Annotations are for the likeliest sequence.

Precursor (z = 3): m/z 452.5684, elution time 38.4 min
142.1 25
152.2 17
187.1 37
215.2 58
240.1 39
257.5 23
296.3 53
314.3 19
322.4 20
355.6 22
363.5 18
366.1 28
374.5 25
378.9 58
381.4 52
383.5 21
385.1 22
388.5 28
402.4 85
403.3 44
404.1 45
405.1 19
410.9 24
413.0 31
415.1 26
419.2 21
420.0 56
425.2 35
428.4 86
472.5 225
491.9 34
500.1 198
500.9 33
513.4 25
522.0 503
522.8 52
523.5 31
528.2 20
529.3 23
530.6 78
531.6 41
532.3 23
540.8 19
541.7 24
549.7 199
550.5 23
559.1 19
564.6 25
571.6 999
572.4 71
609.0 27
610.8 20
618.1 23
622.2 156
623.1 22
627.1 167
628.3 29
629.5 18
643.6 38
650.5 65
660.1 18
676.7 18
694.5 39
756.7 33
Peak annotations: 628.3 y6, 472.5 y9^2, 522.0 y10^2, 571.6 y11^2, 622.2 y12^2, 215.2 b2, 528.2 b5, 187.1 a2
Best hit: LTVVDEAGHATSR 99%
Monoisotopic mass: 1354.6841 Da; Cleavages seen: 6 of 12; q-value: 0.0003; Observed mass: 1354.683 Da; Residues the ladder does not order: E6-A7, G8-R13

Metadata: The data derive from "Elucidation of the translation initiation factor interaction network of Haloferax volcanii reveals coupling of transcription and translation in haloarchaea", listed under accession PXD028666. This sample is of Haloferax volcanii origin. The study maps the protein-protein interaction network of archaeal translation initiation factors and RNA polymerase subunits in Haloferax volcanii. N-terminally His6-tagged baits were overproduced in deletion or wild-type strains, affinity isolated under high salt, and co-isolated proteins identified by LC-MS/MS, with DHFR-overproducing and empty-vector strains as negative controls, in three biological replicates. Proteolysis was carried out with trypsin. Instrument and fragmentation method: LTQ Orbitrap Velos, CID. Fragment masses are of low resolution, good to about 0.5 m/z.